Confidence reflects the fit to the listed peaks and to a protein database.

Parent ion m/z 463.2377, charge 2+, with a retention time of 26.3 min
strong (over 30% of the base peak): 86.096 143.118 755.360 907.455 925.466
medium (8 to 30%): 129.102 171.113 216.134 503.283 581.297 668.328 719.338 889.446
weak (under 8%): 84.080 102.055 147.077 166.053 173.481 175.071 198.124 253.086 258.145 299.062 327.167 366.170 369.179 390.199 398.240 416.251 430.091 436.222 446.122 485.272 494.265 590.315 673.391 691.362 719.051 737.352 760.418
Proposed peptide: GLSSSKLSM[Oxidation]
Conf.: 99%
Modified residues: oxidation on M9
Elemental formula: C37H68N10O15S
Monoisotopic mass: 924.4586 Da
Precursor mass error: +2.4 ppm
From protein: Polymerase delta-interacting protein 3 (POLDIP3, Q9BY77)
Residues: 213-221
Order not fixed by the main ion series: G1-L2
Peaks accounted for:
- 166.053: y1
- 253.086: y2
- 366.170: y3
- 494.265: y4
- 581.297: y5
- 668.328: y6
- 755.360: y7
- 171.113: b2
- 258.145: b3
- 673.391: b7
- 760.418: b8
- 102.055: y1-CH4SO
- 691.362: y7-CH4SO
- 737.352: y7-H2O
- 369.179: y7-H2O^2
- 327.167: b4-H2O
- 143.118: a2
- 925.466: prec
- 147.077: internal-SS-CO
- 175.071: internal-SS
- 198.124: internal-SK-H2O
- 216.134: internal-SK
- 390.199: internal-SSSK
- 416.251: internal-SSKL
- 84.080: K-NH3 immonium
- 86.096: L/I immonium

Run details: Source species: Homo sapiens. Recorded for this sample: run type: fraction series; strain: SK-N-MC expressing HLA-A*02:01; material: cells; health: Ewing sarcoma; treatment: untreated; extract: HLA class I peptides (bb7.2 immunoprecipitation); fraction: 5. No protease step here; the peptides were measured undigested. Mass spectrometer: Orbitrap Fusion.